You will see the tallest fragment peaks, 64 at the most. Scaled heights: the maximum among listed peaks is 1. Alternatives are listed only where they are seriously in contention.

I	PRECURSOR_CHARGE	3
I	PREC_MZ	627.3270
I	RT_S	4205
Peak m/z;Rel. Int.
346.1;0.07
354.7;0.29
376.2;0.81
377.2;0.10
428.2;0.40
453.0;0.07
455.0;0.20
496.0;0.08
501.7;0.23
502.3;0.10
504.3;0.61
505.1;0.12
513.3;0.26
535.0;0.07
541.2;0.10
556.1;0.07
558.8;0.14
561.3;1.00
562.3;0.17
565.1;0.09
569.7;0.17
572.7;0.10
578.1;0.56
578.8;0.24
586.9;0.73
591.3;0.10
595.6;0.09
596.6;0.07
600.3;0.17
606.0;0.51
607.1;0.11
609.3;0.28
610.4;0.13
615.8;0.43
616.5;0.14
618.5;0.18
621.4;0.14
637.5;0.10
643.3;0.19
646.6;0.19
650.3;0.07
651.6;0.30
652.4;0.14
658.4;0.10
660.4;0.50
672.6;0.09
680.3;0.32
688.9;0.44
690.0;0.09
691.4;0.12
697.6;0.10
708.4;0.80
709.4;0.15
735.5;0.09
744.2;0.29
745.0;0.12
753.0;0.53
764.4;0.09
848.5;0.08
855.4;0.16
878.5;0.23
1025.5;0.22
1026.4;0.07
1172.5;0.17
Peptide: AITHLNNNFM(ox)FGQK(tmt) (confidence 0.99)
Error: -1.2 ppm
Bond coverage: 9 of 13
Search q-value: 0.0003
Organism: Homo sapiens
Precursor neutral mass: 1878.959 Da
Order taken from the database: A1-I2, T3-N6
Fragment matches:
376.2 y1+
504.3 y2+
561.3 y3+
708.4 y4+
354.7 y4++
855.4 y5+
428.2 y5++
558.8 y7++
615.8 y8++
848.5 y12++
650.3 b6+
764.4 b7+
878.5 b8+
1025.5 b9+
513.3 b9++
1172.5 b10+
586.9 b10++
660.4 b11++
688.9 b12++
753.0 b13++
691.4 y4-NH3+
621.4 precursor-H2O+++
377.2 y1+ M+1
562.3 y3+ M+1
709.4 y4+ M+1
1026.4 b9+ M+1

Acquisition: The material is from Homo sapiens. Conditions of this sample: strain: SH-SY5Y; material: cell lysate; extract: streptavidin enrichment of probe-labelled proteins. The peptides result from digestion with trypsin. Mass spectrometer: Orbitrap Fusion Lumos. Fragmentation method: CID. Fragment masses are of low resolution, good to about 0.5 m/z.